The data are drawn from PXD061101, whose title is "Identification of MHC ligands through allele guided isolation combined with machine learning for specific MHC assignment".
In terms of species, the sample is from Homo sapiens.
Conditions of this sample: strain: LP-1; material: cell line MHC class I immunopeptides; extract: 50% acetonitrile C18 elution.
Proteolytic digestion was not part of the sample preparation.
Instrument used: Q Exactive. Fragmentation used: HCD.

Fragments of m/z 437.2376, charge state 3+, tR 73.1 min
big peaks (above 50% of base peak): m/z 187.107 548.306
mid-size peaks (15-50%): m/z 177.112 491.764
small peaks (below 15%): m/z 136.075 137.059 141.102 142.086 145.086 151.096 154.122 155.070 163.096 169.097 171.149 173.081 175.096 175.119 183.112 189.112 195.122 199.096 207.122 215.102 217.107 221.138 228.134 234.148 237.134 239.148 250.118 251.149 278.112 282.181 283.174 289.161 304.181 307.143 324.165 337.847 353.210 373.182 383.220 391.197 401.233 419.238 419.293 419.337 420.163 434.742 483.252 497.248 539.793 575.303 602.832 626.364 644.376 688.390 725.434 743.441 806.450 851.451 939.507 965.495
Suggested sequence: DVLNYIFRNR, confident, 99%
PTMs: none
Share of listed intensity explained: 66%
Bonds covered: 6 of 9
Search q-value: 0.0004
Protein match: Collagen alpha-1(XIX) chain (COL19A1, Q14993)
Residues: 152-161
Protein's organism: Homo sapiens
Precursor neutral mass: 1308.691 Da
Order taken from the database: D1-V2, I6-R8
Fragment ions:
175.119,y1
289.161,y2
145.086,y2++
353.210,y5++
434.742,y6++
491.764,y7++
548.306,y8++
215.102,b2
575.303,y4-NH3
688.390,y5-NH3
851.451,y6-NH3
965.495,y7-NH3
483.252,y7-NH3++
539.793,y8-NH3++
187.107,a2
228.134,int LN
250.118,int NY-CO
278.112,int NY
391.197,int LNY
136.075,immonium Y